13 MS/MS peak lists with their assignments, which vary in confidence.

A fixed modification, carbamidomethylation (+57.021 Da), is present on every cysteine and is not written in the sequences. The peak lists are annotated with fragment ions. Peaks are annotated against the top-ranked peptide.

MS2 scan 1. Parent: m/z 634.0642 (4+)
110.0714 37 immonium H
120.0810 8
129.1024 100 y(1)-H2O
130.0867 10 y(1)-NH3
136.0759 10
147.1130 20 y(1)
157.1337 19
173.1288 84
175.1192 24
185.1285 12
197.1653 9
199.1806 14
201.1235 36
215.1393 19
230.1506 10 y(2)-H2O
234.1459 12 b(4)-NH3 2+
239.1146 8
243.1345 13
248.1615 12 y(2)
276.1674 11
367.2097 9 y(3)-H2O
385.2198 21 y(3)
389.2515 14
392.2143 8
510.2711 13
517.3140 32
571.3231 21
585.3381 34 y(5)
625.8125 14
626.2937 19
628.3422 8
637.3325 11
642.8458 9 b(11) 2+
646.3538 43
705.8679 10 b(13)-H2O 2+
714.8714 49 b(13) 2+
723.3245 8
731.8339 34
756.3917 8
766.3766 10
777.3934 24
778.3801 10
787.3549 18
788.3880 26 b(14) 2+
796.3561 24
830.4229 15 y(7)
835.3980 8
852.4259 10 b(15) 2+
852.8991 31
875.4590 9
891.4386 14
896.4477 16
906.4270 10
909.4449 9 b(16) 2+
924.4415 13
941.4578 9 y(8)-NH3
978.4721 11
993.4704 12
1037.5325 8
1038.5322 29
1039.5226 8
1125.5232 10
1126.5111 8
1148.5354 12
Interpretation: KLLEGEESRLESGM[+15.9949]QNMSIHTK
Confidence in the match: 90%
PTMs: oxidation on M14 | Bond coverage: 9 of 21 | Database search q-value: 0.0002 | Taxon: Homo sapiens | Observed mass: 2532.228 Da

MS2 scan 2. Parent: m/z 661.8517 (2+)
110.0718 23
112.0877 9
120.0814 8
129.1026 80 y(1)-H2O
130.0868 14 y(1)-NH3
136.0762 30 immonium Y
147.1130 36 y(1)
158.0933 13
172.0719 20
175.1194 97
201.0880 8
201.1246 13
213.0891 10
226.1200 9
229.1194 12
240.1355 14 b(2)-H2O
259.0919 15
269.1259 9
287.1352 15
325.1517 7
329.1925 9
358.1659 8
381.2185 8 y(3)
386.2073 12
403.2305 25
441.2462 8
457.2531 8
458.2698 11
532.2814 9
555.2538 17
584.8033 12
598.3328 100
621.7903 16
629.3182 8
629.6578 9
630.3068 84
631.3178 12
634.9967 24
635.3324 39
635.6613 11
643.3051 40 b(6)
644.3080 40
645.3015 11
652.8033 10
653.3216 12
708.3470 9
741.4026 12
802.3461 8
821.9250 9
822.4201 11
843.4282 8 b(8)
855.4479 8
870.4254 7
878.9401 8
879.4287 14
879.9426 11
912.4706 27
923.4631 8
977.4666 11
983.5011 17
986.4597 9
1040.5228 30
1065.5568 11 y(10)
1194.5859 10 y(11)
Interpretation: KEAAENSLVAYK
Confidence in the match: 90%
PTMs: none | Bond coverage: 6 of 11 | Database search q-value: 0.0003 | Taxon: Homo sapiens | Observed mass: 1321.689 Da

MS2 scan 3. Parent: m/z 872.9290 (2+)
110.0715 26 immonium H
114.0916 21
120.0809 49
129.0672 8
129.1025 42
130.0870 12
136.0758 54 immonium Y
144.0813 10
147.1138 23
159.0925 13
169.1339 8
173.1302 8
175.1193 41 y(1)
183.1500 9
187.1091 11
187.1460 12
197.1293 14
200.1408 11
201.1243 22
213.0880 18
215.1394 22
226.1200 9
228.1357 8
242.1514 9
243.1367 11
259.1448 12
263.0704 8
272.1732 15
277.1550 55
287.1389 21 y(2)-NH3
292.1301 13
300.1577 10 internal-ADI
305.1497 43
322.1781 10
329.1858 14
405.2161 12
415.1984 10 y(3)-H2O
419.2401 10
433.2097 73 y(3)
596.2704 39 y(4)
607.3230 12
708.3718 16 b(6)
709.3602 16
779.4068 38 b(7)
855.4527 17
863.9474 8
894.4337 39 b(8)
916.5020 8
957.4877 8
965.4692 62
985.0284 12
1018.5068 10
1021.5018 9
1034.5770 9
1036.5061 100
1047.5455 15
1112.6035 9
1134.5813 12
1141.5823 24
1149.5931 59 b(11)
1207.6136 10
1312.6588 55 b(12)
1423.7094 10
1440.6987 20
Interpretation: KHEAIEADIAAYEER
Confidence in the match: 90%
PTMs: none | Bond coverage: 6 of 14 | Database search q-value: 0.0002 | Taxon: Homo sapiens | Observed mass: 1743.843 Da

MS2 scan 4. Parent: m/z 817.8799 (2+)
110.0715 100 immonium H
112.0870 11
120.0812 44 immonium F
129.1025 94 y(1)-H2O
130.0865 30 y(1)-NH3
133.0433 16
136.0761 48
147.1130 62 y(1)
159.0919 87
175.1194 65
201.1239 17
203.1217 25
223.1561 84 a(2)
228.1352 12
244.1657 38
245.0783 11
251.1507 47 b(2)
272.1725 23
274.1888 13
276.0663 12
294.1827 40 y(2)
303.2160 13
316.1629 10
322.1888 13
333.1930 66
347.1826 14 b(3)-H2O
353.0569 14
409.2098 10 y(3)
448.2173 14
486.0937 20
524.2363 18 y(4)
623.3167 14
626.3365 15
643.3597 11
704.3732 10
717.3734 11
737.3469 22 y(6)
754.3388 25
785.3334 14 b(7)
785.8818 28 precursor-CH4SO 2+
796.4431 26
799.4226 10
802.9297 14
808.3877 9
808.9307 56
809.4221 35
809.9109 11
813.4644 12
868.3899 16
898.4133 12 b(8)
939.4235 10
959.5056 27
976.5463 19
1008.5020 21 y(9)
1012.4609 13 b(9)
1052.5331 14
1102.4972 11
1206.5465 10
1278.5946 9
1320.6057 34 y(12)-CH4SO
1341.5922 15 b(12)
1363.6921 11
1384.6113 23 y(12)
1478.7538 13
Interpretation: HINM[+15.9949]DGTINVDDFK
Confidence in the match: 99%
PTMs: oxidation on M4 | Bond coverage: 9 of 13 | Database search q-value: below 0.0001 | Taxon: Homo sapiens | Observed mass: 1633.745 Da

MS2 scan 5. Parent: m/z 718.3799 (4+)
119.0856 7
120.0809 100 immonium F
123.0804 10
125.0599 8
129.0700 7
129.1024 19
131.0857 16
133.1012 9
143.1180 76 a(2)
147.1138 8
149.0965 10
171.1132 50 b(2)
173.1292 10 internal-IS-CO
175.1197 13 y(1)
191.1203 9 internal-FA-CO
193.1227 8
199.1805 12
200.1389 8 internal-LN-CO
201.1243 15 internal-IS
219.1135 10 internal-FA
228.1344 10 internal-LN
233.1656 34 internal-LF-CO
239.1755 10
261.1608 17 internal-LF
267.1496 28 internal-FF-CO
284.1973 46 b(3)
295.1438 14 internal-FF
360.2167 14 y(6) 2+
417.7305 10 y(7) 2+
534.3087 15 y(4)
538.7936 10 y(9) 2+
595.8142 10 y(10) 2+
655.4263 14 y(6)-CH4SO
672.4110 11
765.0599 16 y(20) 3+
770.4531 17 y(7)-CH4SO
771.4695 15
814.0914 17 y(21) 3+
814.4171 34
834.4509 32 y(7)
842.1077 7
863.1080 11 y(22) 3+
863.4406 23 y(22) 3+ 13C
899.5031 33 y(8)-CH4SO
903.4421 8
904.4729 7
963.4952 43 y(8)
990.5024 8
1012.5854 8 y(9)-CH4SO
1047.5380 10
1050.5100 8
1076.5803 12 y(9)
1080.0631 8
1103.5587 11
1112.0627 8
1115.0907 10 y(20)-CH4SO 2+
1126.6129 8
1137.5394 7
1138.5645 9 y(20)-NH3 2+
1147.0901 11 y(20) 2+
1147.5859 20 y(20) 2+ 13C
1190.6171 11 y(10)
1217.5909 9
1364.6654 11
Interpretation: GLLFFAENGDRFISLNIEDGKLM[+15.9949]VR
Confidence in the match: 90%
PTMs: oxidation on M23 | Bond coverage: 11 of 24 | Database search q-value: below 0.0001 | Taxon: Homo sapiens | Observed mass: 2869.490 Da

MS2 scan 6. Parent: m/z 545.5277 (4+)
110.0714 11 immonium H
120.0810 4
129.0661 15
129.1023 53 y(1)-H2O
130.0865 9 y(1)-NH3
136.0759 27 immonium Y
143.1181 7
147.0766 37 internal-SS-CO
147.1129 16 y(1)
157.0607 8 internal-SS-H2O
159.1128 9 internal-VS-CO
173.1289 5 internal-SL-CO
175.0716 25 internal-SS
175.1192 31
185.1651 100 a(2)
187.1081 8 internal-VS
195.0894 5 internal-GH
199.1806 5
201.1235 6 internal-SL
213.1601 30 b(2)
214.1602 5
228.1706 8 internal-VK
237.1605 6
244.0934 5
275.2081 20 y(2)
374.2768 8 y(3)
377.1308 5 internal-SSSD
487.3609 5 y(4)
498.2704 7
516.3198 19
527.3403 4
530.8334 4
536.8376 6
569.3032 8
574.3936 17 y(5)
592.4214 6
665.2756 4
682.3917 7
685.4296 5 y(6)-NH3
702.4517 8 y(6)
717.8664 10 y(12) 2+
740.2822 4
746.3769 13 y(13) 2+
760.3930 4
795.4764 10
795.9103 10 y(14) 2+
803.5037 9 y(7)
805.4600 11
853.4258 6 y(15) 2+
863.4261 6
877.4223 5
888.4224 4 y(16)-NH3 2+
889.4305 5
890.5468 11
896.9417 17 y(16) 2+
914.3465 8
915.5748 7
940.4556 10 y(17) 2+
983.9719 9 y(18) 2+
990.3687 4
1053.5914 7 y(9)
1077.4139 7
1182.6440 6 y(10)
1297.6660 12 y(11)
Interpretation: IVSSSDVGHDEYSTQSLVKK
Confidence in the match: 99%
PTMs: none | Bond coverage: 17 of 19 | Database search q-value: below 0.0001 | Taxon: Homo sapiens | Observed mass: 2178.082 Da

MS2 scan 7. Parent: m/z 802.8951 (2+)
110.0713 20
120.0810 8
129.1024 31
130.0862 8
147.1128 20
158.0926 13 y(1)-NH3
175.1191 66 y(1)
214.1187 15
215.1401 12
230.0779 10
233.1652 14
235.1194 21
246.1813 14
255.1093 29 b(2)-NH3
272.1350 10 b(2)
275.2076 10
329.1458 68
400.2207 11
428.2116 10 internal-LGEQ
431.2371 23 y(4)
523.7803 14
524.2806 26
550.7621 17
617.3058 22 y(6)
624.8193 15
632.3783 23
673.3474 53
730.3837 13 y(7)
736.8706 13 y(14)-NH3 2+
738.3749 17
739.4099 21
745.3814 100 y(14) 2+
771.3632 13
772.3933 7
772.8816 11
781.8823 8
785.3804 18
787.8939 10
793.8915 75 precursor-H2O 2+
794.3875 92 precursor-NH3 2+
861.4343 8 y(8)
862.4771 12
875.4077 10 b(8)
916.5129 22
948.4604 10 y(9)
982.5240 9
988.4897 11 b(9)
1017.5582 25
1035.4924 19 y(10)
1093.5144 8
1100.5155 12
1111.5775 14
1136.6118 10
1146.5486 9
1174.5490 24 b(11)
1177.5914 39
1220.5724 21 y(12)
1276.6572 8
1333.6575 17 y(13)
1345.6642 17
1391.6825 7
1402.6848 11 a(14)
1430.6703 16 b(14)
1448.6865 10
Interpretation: DRLGQSSMLGEQGAR
Confidence in the match: 99%
PTMs: none | Bond coverage: 10 of 14 | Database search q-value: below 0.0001 | Taxon: Homo sapiens | Observed mass: 1603.776 Da

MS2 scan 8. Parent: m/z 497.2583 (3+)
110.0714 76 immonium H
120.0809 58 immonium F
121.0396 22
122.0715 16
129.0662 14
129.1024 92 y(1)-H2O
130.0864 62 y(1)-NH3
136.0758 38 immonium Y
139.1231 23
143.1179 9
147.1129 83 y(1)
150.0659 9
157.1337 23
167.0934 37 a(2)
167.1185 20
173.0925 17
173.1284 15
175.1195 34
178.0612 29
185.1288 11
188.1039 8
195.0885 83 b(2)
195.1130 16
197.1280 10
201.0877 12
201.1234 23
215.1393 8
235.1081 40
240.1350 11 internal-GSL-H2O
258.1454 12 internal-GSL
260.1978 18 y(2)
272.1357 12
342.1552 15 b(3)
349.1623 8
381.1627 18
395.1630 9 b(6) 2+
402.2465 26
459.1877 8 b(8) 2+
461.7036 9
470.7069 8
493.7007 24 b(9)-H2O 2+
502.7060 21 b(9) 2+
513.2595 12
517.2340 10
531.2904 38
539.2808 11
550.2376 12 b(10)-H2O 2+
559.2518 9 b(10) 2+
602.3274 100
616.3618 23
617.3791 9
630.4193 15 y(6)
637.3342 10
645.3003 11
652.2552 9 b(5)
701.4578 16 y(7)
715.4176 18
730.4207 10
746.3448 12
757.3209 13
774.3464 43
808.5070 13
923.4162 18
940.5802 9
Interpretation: GHFYM[+15.9949]HAGSLLLK
Confidence in the match: 99%
PTMs: oxidation on M5 | Bond coverage: 10 of 12 | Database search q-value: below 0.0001 | Observed mass: 1488.753 Da

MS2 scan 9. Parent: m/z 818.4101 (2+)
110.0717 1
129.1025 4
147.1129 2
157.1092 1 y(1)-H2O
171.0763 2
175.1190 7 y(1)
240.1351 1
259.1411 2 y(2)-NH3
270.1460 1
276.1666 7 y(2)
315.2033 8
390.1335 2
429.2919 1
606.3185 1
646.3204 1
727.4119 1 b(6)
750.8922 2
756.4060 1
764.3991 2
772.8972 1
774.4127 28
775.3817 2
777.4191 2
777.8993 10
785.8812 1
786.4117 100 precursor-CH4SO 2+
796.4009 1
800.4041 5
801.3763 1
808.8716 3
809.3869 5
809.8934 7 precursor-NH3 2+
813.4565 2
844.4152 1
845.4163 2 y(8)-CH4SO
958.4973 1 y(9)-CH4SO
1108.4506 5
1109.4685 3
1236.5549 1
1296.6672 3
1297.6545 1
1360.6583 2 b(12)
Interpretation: RLQSEINM[+15.9949]AATETR
Confidence in the match: 60%
Alternative assignments: something else 40%
Observed mass: 1634.806 Da

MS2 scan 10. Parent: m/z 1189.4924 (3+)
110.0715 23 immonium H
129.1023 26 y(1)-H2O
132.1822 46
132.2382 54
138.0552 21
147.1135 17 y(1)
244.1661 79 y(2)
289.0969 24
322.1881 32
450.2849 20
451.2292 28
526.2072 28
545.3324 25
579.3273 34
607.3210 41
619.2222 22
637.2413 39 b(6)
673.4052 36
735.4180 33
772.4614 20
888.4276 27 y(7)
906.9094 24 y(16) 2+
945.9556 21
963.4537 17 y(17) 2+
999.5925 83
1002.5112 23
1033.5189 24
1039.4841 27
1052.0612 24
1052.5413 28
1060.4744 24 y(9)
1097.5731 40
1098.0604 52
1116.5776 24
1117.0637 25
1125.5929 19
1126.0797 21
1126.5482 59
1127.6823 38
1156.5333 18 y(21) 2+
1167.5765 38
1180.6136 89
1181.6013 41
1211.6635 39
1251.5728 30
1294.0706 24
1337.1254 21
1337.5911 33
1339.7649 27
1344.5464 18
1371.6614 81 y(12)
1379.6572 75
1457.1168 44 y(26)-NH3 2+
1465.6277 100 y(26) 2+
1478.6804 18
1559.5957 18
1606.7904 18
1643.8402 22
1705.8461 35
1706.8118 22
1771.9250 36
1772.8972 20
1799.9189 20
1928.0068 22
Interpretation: FGGSCQPCSCNSNGQLGSCHPLTGDCINQEPK
Confidence in the match: 90%
PTMs: only the fixed ones | Bond coverage: 9 of 31 | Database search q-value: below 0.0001 | Taxon: Homo sapiens | Observed mass: 3565.455 Da

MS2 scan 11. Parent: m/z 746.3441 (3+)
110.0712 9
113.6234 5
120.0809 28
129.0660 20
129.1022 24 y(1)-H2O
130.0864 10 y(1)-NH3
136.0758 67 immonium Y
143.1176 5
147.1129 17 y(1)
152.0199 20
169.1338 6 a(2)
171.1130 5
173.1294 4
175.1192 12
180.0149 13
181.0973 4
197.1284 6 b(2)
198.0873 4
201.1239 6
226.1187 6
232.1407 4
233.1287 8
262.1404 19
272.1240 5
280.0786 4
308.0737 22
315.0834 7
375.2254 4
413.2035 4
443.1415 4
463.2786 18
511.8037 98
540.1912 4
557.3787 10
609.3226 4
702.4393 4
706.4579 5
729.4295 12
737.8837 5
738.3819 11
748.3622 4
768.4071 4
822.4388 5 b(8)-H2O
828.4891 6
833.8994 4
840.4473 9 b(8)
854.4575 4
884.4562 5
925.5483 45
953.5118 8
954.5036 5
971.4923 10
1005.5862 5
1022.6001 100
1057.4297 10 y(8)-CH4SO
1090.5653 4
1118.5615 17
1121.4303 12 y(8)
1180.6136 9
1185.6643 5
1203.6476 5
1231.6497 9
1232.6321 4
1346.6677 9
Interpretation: VPSVELTNLYPYCDYEM[+15.9949]K
Confidence in the match: 90%
PTMs: oxidation on M17 | Bond coverage: 4 of 17 | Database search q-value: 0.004 | Taxon: Homo sapiens | Observed mass: 2236.010 Da

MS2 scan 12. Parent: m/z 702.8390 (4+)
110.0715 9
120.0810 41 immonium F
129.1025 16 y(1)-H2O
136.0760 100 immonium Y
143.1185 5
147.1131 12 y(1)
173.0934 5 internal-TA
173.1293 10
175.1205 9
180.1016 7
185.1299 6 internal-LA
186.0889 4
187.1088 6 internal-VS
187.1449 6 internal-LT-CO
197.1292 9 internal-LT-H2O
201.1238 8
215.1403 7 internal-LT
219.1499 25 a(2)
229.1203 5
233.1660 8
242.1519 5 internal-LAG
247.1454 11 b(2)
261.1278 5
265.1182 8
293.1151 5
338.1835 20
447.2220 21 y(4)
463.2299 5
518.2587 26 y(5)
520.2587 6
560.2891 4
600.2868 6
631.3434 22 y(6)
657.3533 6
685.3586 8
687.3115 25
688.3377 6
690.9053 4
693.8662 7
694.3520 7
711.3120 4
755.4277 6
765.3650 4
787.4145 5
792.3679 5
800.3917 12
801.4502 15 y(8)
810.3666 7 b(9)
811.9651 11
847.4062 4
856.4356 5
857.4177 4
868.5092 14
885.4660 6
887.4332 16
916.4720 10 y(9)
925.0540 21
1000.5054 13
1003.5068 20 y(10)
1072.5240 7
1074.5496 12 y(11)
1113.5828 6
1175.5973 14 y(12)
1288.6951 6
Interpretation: FVSSSSSGAYGGGYGGVLTASDGLLAGNEK
Confidence in the match: 90%
PTMs: none | Bond coverage: 11 of 29 | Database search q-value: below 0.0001 | Taxon: Homo sapiens | Observed mass: 2807.327 Da

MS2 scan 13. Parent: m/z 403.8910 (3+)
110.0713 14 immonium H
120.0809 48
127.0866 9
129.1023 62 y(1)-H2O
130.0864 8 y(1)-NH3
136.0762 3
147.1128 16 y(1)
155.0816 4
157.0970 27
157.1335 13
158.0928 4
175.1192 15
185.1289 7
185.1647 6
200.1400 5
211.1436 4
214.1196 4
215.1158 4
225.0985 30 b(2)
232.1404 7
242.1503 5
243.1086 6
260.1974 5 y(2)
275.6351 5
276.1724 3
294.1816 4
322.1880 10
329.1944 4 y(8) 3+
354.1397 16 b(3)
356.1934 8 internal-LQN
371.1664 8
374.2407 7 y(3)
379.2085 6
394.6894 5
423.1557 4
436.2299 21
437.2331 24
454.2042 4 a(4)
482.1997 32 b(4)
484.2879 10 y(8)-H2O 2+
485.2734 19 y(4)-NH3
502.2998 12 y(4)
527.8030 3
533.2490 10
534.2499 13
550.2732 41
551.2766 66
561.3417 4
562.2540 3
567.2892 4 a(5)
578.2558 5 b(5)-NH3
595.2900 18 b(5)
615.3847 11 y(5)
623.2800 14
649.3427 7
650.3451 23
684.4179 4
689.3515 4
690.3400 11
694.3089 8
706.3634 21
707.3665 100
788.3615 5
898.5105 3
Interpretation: SHEQLLQNIK
Confidence in the match: 99%
PTMs: none | Bond coverage: 8 of 9 | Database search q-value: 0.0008 | Taxon: Homo sapiens | Observed mass: 1208.651 Da

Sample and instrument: Sample source (organism): Homo sapiens. Enzymatic digestion was performed using trypsin. The mass spectrometer used for acquisition was Q Exactive HF.